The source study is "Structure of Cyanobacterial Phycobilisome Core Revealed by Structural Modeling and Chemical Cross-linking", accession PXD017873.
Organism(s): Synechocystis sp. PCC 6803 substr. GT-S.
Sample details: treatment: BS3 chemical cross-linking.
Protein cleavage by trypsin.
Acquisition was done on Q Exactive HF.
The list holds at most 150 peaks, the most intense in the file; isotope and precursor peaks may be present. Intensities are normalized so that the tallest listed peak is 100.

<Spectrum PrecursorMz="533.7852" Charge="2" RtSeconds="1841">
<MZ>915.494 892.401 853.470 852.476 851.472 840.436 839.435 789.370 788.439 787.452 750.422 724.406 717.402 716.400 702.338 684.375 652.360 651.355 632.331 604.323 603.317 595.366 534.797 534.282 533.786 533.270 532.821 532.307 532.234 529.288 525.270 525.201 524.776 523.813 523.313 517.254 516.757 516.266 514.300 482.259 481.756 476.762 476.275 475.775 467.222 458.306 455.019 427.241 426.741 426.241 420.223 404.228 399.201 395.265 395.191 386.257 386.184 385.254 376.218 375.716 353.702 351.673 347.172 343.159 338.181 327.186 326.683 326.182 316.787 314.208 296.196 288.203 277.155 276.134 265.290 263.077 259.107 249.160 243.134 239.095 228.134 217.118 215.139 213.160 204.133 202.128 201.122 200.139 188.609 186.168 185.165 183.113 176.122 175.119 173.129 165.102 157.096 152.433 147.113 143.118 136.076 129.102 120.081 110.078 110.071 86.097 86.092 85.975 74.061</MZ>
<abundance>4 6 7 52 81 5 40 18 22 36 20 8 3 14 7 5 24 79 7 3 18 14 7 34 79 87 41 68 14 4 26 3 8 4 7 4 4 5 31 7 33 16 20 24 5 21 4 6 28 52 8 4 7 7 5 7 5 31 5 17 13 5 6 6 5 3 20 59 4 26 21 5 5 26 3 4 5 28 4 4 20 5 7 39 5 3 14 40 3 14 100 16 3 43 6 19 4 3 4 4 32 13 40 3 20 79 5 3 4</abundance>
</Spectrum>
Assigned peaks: 533.79 = precursor²⁺; 86.10 = Imm-L/I; 175.12 = y1; 839.44 = y7; 200.14 = a2; 525.27 = precursor-NH3²⁺; 458.31 = y4; 110.07 = Imm-H; 228.13 = b2; 476.76 = y8²⁺; 595.37 = y5; 353.70 = y6-H2O²⁺; 524.78 = precursor-H2O²⁺; 420.22 = y7²⁺; 724.41 = y6; 343.16 = b3; 288.20 = y2; 840.44 = y7 M+1; 176.12 = y1 M+1
Putative peptide: NLDEHGIIR [secure, 99%]
Mods: none; Explained intensity: 22%; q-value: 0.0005; From protein: DNA-directed RNA polymerase subunit beta (rpoB, P77965); Protein's organism: Synechocystis sp.; Observed mass: 1065.556 Da; Residues the ladder does not order: G6-I7
Probably co-isolated: LVTVHEPIR [z=2] - 213.16 = b2; 314.21 = b3; 385.25 = y3; 514.30 = y4; 651.36 = y5; 750.42 = y6; 851.47 = y7